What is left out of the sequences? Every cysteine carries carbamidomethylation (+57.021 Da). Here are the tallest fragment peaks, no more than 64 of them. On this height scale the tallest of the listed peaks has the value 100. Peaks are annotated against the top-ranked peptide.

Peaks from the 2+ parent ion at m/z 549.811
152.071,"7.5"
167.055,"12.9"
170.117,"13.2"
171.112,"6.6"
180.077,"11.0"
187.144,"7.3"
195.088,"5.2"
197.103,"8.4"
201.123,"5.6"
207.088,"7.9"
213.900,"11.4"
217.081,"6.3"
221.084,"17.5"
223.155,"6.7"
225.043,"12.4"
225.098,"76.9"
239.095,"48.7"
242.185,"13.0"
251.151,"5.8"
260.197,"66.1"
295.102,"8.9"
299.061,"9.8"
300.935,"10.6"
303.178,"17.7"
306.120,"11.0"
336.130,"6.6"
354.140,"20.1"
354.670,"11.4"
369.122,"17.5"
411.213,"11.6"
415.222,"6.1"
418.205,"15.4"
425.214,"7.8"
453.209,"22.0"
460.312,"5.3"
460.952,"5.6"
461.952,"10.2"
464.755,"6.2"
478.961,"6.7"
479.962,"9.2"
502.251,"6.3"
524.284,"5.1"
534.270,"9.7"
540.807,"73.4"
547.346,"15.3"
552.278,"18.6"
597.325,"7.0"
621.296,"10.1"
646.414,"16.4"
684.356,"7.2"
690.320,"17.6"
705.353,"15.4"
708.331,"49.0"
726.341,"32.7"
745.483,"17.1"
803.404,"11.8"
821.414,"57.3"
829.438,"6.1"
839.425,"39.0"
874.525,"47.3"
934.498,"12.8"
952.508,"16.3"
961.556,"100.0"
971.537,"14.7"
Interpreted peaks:
- a2, 197.103
- SI internal, 201.123
- b2-18, 207.088
- SE internal, 217.081
- b2, 225.098
- y2-18, 242.185
- y2, 260.197
- b3-18, 336.130
- b3, 354.140
- b7-18^2+, 354.670
- b8-18^2+, 411.213
- a4, 425.214
- b4, 453.209
- y4, 460.312
- a5, 524.284
- b5-18, 534.270
- precursor-18^2+, 540.807
- y5, 547.346
- b5, 552.278
- b6-18, 621.296
- y6, 646.414
- b7-18, 708.331
- b7, 726.341
- y7, 745.483
- b8-18, 821.414
- b8, 839.425
- y8, 874.525
- b9-18, 934.498
- b9, 952.508
- y9, 961.556
Sequence: HSEVVSSIIK (confidence 0.99)
Mods: none
Chemical formula: C48H83N13O16
Monoisotopic mass: 1097.6081 Da
Explained intensity: 67%
Bond coverage: 9 of 9
Measured neutral mass: 1097.607 Da

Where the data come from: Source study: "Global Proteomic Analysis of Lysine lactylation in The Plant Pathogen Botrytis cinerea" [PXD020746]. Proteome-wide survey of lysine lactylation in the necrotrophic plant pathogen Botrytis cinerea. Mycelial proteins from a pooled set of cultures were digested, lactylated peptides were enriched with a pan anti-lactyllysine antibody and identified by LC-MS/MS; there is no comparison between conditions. Experimental condition: organism: Botrytis cinerea; strain: B05.10; material: mycelium; genotype: wild type; medium: YEPD; extract: anti-lactyllysine enriched tryptic peptides. Digestion protease: trypsin. Fragmentation was carried out by HCD, with Q Exactive HF as the instrument.